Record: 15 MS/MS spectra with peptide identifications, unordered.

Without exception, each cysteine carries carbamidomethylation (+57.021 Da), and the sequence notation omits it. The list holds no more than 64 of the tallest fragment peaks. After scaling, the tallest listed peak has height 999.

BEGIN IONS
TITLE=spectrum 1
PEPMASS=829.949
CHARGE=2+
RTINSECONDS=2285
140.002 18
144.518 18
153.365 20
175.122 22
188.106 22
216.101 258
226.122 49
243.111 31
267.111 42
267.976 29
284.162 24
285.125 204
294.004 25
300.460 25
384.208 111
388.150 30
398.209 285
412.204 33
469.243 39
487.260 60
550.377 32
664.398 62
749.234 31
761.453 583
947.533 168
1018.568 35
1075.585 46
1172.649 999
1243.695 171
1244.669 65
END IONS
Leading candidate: NTSLAPGAWPPAHALR (near certain)
Molecular formula: C75H115N23O20
Share of listed intensity explained: 86%
Identified fragments: 175.122 (y1), 188.106 (a2), 216.101 (b2), 226.122 (int. APG), 285.125 (b3-H2O), 398.209 (b4-H2O), 412.204 (int. PGAW), 469.243 (b5-H2O), 487.260 (b5), 664.398 (y6), 761.453 (y7), 947.533 (y8), 1018.568 (y9), 1075.585 (y10), 1172.649 (y11), 1243.695 (y12)

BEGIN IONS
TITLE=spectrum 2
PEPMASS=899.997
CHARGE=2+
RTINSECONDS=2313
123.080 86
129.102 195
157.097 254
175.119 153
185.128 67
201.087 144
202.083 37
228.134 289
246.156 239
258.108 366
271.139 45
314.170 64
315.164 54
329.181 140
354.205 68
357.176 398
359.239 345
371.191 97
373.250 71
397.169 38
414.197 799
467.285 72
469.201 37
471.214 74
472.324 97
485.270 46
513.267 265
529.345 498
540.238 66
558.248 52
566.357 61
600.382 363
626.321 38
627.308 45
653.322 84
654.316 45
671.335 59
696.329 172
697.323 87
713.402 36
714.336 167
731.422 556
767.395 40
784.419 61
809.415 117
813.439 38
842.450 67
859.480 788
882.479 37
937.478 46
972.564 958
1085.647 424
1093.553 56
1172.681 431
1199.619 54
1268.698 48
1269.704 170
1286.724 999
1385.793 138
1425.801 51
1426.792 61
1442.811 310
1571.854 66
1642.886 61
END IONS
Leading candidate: (carb)-IAEGVNSLLQMAGLLAR (near certain)
Molecular formula: C77H135N23O24S
Share of listed intensity explained: 87%
Identified fragments: 129.102 (a1), 157.097 (b1), 175.119 (y1), 185.128 (int. LA), 201.087 (int. AE), 202.083 (int. NS), 228.134 (b2), 246.156 (y2), 258.108 (int. AEG), 271.139 (int. GVN), 315.164 (int. NSL), 329.181 (a3), 357.176 (b3), 359.239 (y3), 414.197 (b4), 472.324 (y4), 485.270 (a5), 513.267 (b5), 529.345 (y5), 600.382 (y6), 627.308 (b6), 696.329 (b7-H2O), 713.402 (y14-NH3²⁺), 714.336 (b7), 731.422 (y7), 809.415 (b8-H2O), 813.439 (y16-NH3²⁺), 842.450 (y8-NH3), 859.480 (y8), 972.564 (y9), 1085.647 (y10), 1172.681 (y11), 1269.704 (y12-NH3), 1286.724 (y12), 1385.793 (y13), 1442.811 (y14), 1571.854 (y15), 1642.886 (y16)

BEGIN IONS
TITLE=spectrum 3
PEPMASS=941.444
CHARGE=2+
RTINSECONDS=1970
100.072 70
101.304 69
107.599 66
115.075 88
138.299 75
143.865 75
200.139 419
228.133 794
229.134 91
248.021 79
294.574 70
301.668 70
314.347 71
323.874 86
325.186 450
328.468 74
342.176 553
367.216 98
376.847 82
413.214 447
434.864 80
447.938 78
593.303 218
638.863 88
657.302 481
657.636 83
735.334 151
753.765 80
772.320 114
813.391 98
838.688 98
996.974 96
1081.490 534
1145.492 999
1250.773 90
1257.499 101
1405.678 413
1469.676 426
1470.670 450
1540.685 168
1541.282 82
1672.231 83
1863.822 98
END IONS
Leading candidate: NLNAPVQPFEDPEHM(ox)K (very likely)
Molecular formula: C82H124N22O27S
Share of listed intensity explained: 74%
Identified fragments: 200.139 (a2), 228.133 (b2), 325.186 (int. PVQ), 342.176 (b3), 413.214 (b4), 593.303 (y5-CH4SO), 657.302 (y5), 735.334 (y12²⁺), 772.320 (y6), 1081.490 (y9-CH4SO), 1145.492 (y9), 1405.678 (y12-CH4SO), 1469.676 (y12), 1470.670 (y12 13C), 1540.685 (y13)

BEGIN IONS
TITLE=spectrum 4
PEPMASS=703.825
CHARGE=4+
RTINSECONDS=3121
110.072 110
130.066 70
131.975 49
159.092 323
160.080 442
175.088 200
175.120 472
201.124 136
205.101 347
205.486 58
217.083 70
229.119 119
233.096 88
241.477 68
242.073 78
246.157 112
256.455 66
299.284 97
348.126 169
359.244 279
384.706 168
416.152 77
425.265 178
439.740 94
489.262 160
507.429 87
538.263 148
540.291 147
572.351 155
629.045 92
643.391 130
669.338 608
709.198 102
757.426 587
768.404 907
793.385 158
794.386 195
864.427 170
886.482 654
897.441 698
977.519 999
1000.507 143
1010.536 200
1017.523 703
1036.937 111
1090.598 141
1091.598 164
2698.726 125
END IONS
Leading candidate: MTDLSDNPIHESM(ox)WELEVEDLHR (very likely)
Molecular formula: C119H182N32O43S2
Share of listed intensity explained: 39%
Identified fragments: 110.072 (immonium H), 159.092 (immonium W), 175.120 (y1), 205.101 (a2), 233.096 (b2), 348.126 (b3), 384.706 (y6²⁺), 425.265 (y3), 540.291 (y4), 669.338 (y5), 768.404 (y6), 897.441 (y7), 1010.536 (y8)

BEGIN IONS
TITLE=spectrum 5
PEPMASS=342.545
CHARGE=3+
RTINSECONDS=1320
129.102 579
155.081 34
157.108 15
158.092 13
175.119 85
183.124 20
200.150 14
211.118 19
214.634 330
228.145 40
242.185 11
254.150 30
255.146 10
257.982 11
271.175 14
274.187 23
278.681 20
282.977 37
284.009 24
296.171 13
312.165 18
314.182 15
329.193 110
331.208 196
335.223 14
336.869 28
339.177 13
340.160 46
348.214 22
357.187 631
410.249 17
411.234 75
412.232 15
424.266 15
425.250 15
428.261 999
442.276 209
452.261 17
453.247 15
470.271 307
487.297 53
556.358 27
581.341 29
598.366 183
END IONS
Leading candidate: RAEIKPGVR (near certain)
Molecular formula: C44H80N16O12
Share of listed intensity explained: 81%
Identified fragments: 155.081 (int. PG), 157.108 (y1-H2O), 158.092 (y1-NH3), 175.119 (y1), 200.150 (a2), 211.118 (b2-NH3), 214.634 (y4²⁺), 228.145 (b2), 242.185 (int. IK), 254.150 (int. PGV), 274.187 (y2), 278.681 (y5²⁺), 314.182 (y3-NH3), 329.193 (a3), 331.208 (y3), 335.223 (y6²⁺), 336.869 (precursor-NH3³⁺), 339.177 (b3-H2O), 340.160 (b3-NH3), 348.214 (b6²⁺), 357.187 (b3), 410.249 (y4-H2O), 411.234 (y4-NH3), 428.261 (y4), 442.276 (a4), 452.261 (b4-H2O), 453.247 (b4-NH3), 470.271 (b4), 556.358 (y5), 581.341 (b5-NH3), 598.366 (b5)

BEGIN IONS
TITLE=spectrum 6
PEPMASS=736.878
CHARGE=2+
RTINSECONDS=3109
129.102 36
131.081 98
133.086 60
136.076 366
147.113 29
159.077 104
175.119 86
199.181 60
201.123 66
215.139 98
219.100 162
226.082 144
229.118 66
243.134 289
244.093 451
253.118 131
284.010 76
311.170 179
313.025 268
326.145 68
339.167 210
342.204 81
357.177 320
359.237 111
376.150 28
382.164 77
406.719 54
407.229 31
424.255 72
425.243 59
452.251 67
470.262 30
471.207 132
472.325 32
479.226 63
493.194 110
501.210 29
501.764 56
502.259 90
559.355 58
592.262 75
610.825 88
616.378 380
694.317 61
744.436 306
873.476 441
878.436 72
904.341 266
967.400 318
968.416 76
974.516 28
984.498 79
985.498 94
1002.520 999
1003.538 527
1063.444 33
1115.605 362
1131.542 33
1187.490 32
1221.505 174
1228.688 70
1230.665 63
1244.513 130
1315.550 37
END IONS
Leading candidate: ENLLEEQGSIALR selected as M+1 (very likely)
Molecular formula: C62H106N18O23
Share of listed intensity explained: 50%
Identified fragments: 175.119 (y1), 201.123 (int. SI), 215.139 (int. LE-CO), 226.082 (b2-H2O), 243.134 (int. LE), 244.093 (b2), 339.167 (b3-H2O), 357.177 (b3), 359.237 (y3), 452.251 (b4-H2O), 470.262 (b4), 472.325 (y4), 501.764 (y9²⁺), 559.355 (y5), 616.378 (y6), 744.436 (y7), 873.476 (y8), 985.498 (y9-NH3), 1002.520 (y9), 1115.605 (y10), 1228.688 (y11)

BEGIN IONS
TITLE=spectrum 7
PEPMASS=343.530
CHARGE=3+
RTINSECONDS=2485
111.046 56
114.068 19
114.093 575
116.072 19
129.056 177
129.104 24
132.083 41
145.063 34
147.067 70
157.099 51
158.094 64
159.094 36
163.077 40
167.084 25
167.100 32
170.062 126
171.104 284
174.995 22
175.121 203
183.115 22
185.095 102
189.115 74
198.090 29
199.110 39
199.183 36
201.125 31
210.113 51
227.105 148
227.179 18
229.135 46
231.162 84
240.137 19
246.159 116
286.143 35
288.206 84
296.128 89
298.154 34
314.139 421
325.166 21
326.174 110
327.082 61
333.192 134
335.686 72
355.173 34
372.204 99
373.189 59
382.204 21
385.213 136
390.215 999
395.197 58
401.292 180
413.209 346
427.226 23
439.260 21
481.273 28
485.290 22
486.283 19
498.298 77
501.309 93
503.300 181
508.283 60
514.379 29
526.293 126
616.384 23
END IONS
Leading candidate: SPEVLLGSAR (very likely)
Molecular formula: C44H77N13O15
Share of listed intensity explained: 61%
Identified fragments: 145.063 (int. GS), 157.099 (a2), 158.094 (y1-NH3), 167.084 (b2-H2O), 167.100 (y3²⁺), 175.121 (y1), 185.095 (b2), 199.110 (int. PE-CO), 199.183 (int. LL-CO), 227.105 (int. PE), 227.179 (int. LL), 229.135 (y2-NH3), 246.159 (y2), 286.143 (a3), 296.128 (b3-H2O), 314.139 (b3), 326.174 (int. PEV), 333.192 (y3), 372.204 (y4-H2O), 373.189 (y4-NH3), 385.213 (a4), 390.215 (y4), 395.197 (b4-H2O), 413.209 (b4), 439.260 (int. PEVL), 485.290 (y5-H2O), 498.298 (a5), 503.300 (y5), 508.283 (b5-H2O), 526.293 (b5), 616.384 (y6)

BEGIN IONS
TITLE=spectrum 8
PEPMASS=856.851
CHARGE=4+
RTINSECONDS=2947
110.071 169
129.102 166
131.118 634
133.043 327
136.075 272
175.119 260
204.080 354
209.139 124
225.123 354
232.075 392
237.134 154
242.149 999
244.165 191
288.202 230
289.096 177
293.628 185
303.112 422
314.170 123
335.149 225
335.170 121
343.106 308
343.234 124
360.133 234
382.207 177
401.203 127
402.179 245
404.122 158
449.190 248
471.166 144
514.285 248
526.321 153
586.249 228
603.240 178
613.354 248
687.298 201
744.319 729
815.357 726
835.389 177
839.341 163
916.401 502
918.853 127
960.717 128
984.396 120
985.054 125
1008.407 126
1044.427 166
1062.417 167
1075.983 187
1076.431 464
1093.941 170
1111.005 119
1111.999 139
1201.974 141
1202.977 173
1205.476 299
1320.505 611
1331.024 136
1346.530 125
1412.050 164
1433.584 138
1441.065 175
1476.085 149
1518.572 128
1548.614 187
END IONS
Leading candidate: IQCAAGYEQSEHNVCQDIDECTAGTHNCR selected as M+1 (very likely)
Molecular formula: C134H207N45O53S4
Share of listed intensity explained: 66%
Identified fragments: 110.071 (immonium H), 133.043 (immonium C(cam)), 136.075 (immonium Y), 175.119 (y1), 204.080 (int. CA-CO), 225.123 (b2-NH3), 232.075 (int. CA), 242.149 (b2), 289.096 (int. QC), 293.628 (y4²⁺), 303.112 (int. CAA), 335.149 (y2), 360.133 (int. QCA), 402.179 (b3), 404.122 (int. CQD), 449.190 (y3), 586.249 (y4), 603.240 (y10²⁺), 687.298 (y5), 744.319 (y6), 815.357 (y7), 916.401 (y8), 918.853 (y15²⁺), 960.717 (y24³⁺), 984.396 (y25³⁺), 1076.431 (y9), 1093.941 (y18²⁺), 1201.974 (y20²⁺), 1205.476 (y10), 1320.505 (y11), 1412.050 (y23²⁺), 1433.584 (y12), 1476.085 (y25²⁺), 1548.614 (y13)

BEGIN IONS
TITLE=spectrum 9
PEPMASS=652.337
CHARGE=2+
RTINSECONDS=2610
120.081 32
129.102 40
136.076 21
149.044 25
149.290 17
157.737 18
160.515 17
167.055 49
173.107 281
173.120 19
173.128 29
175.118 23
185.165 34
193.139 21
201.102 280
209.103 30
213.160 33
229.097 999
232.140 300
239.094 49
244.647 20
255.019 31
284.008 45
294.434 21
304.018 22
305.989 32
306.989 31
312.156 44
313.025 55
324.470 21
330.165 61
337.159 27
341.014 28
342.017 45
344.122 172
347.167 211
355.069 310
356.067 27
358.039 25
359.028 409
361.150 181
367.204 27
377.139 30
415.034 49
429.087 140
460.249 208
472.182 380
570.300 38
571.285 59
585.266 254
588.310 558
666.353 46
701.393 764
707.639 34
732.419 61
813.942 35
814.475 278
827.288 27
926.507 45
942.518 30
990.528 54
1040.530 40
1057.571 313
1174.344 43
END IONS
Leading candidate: (ac)-FGDQLLQIDGR (near certain)
Molecular formula: C57H90N16O19
Share of listed intensity explained: 61%
Identified fragments: 120.081 (immonium F), 175.118 (y1), 229.097 (b2-H2O), 232.140 (y2), 344.122 (b3-H2O), 347.167 (y3), 460.249 (y4), 472.182 (b4-H2O), 570.300 (y5-H2O), 571.285 (y5-NH3), 585.266 (b5-H2O), 588.310 (y5), 701.393 (y6), 814.475 (y7), 1040.530 (y9-NH3), 1057.571 (y9)

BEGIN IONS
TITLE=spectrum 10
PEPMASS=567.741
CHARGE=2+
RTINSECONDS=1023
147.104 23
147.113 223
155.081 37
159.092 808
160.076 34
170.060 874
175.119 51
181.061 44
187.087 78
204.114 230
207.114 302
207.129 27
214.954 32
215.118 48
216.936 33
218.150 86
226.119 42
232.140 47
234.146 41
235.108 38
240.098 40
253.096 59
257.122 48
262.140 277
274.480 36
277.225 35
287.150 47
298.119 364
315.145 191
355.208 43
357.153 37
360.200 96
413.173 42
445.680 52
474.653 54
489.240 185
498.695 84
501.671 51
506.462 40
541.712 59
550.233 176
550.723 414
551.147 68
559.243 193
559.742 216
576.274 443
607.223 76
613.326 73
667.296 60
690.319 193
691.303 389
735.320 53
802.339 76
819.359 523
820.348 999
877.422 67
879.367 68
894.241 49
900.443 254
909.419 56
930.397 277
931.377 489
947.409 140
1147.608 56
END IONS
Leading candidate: WQEN(deam)SEQGR (very likely)
Molecular formula: C46H67N15O19
Share of listed intensity explained: 45%
Identified fragments: 159.092 (immonium W), 175.119 (y1), 232.140 (y2), 287.150 (a2), 298.119 (b2-NH3), 315.145 (b2), 360.200 (y3), 489.240 (y4), 559.243 (y5-NH3), 576.274 (y5), 691.303 (y6), 802.339 (y7-H2O), 820.348 (y7), 930.397 (y8-H2O), 931.377 (y8-NH3)

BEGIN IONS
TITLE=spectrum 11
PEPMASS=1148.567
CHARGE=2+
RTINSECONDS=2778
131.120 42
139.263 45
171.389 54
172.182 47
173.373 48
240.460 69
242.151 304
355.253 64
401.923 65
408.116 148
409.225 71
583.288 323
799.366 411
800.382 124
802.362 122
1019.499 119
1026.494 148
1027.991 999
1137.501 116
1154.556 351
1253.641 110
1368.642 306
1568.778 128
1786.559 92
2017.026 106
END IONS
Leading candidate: LQPSSSQSLDVQNITDSSFSR (very likely)
Molecular formula: C95H154N28O38
Share of listed intensity explained: 71%
Identified fragments: 242.151 (b2), 409.225 (y3), 583.288 (y5), 799.366 (y7), 1026.494 (y9), 1027.991 (y19²⁺), 1154.556 (y10), 1253.641 (y11), 1368.642 (y12), 1568.778 (y14)

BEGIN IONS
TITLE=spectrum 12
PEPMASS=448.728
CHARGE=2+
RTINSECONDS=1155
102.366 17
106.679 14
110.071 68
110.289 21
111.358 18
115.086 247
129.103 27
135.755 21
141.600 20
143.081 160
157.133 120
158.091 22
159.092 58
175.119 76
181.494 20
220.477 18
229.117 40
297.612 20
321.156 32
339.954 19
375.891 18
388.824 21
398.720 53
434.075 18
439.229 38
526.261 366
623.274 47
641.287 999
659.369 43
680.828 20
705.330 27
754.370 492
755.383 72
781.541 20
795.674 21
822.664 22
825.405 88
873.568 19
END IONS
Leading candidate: AAIDSTYR (near certain)
Molecular formula: C38H61N11O14
Share of listed intensity explained: 76%
Identified fragments: 115.086 (a2), 143.081 (b2), 158.091 (y1-NH3), 175.119 (y1), 229.117 (int. ID), 321.156 (y2-NH3), 439.229 (y3), 526.261 (y4), 623.274 (y5-H2O), 641.287 (y5), 754.370 (y6), 825.405 (y7)

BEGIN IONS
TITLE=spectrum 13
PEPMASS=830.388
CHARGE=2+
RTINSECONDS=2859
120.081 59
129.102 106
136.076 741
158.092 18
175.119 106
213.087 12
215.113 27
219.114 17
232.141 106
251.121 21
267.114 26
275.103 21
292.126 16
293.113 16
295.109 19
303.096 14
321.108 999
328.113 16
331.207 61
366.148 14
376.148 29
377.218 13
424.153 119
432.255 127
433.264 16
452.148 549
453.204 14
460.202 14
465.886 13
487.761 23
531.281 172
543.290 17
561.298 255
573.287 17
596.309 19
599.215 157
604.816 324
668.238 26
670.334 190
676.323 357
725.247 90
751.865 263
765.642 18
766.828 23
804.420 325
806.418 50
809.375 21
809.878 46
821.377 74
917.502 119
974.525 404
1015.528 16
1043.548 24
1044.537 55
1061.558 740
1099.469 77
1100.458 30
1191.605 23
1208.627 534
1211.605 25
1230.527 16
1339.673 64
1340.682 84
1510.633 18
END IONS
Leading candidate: (ac)-DYMFSGLKDETVGR (near certain)
Molecular formula: C72H110N18O25S
Share of listed intensity explained: 92%
Identified fragments: 120.081 (immonium F), 136.076 (immonium Y), 158.092 (y1-NH3), 175.119 (y1), 215.113 (y2-NH3), 232.141 (y2), 267.114 (int. YM-CO), 292.126 (int. FSG), 293.113 (a2), 295.109 (int. YM), 303.096 (b2-H2O), 321.108 (b2), 331.207 (y3), 366.148 (int. MFS), 424.153 (a3), 432.255 (y4), 452.148 (b3), 487.761 (y9²⁺), 531.281 (y10²⁺), 543.290 (y5-H2O), 561.298 (y5), 596.309 (y11-NH3²⁺), 599.215 (b4), 604.816 (y11²⁺), 668.238 (b5-H2O), 670.334 (y12²⁺), 676.323 (y6), 751.865 (y13²⁺), 804.420 (y7), 821.377 (precursor-H2O²⁺), 917.502 (y8), 974.525 (y9), 1043.548 (y10-H2O), 1044.537 (y10-NH3), 1061.558 (y10), 1099.469 (b9), 1191.605 (y11-NH3), 1208.627 (y11), 1339.673 (y12), 1340.682 (y12 13C)

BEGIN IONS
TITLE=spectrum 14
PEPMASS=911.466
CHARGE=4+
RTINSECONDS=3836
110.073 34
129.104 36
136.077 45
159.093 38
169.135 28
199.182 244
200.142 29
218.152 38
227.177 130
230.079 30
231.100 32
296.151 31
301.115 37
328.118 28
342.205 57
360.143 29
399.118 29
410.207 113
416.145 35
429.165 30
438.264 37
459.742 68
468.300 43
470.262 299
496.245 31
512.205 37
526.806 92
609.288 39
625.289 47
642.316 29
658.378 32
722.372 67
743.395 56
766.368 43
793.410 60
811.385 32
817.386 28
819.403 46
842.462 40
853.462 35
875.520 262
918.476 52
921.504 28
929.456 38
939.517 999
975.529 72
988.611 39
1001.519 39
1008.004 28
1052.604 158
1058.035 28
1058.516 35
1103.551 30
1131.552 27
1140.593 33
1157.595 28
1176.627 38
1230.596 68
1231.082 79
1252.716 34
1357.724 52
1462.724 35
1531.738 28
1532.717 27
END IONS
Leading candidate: ILDNGEWTPTLQHYLSYTEESLLPVM(ox)QHLAK (very likely)
Molecular formula: C165H252N40O51S
Share of listed intensity explained: 72%
Identified fragments: 110.073 (immonium H), 129.104 (y1-H2O), 136.077 (immonium Y), 159.093 (immonium W), 199.182 (a2), 200.142 (y2-H2O), 218.152 (y2), 227.177 (b2), 230.079 (int. DN), 231.100 (int. TE), 301.115 (int. NGE), 342.205 (b3), 360.143 (int. TEE), 416.145 (int. DNGE), 438.264 (y8-CH4SO²⁺), 468.300 (y4), 470.262 (y8²⁺), 496.245 (b5-NH3), 526.806 (y9²⁺), 609.288 (int. PVM(ox)QH), 625.289 (b6-NH3), 642.316 (b6), 722.372 (int. PVM(ox)QHL), 743.395 (y6), 842.462 (y7), 875.520 (y8-CH4SO), 939.517 (y8), 988.611 (y9-CH4SO), 1052.604 (y9), 1058.516 (b18-NH3²⁺), 1131.552 (b19²⁺), 1231.082 (b21-NH3²⁺), 1252.716 (y11)

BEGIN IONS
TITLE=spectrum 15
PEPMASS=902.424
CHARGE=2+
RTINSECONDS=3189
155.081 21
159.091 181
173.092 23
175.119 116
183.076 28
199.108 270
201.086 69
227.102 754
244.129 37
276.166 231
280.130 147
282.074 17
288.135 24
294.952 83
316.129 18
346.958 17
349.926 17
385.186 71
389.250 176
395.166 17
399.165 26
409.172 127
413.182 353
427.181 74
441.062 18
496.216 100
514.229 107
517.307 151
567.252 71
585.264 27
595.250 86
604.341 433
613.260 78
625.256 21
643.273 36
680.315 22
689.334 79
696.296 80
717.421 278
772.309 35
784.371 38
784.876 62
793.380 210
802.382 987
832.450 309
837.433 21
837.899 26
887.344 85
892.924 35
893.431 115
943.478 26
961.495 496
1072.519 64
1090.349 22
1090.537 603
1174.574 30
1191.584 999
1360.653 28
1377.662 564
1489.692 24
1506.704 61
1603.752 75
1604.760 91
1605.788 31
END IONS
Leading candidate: Q(deam)APEWTEEDLSQLTR (near certain)
Molecular formula: C77H118N20O30
Share of listed intensity explained: 89%
Identified fragments: 159.091 (immonium W), 173.092 (a2), 175.119 (y1), 183.076 (b2-H2O), 199.108 (int. PE-CO), 201.086 (b2), 227.102 (int. PE), 276.166 (y2), 280.130 (b3-H2O), 288.135 (int. WT), 316.129 (int. EW), 389.250 (y3), 409.172 (b4-H2O), 413.182 (int. PEW), 427.181 (b4), 514.229 (int. PEWT), 517.307 (y4), 585.264 (a5), 595.250 (b5-H2O), 604.341 (y5), 613.260 (b5), 643.273 (int. PEWTE), 689.334 (y11²⁺), 696.296 (b6-H2O), 717.421 (y6), 772.309 (int. PEWTEE), 793.380 (y13-H2O²⁺), 802.382 (y13²⁺), 832.450 (y7), 837.899 (y14²⁺), 943.478 (y8-H2O), 961.495 (y8), 1072.519 (y9-H2O), 1090.537 (y9), 1191.584 (y10), 1377.662 (y11), 1506.704 (y12), 1603.752 (y13), 1604.760 (y13 13C)

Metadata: Species: Homo sapiens. The proteins had been digested by trypsin. Which fragmentation method? HCD.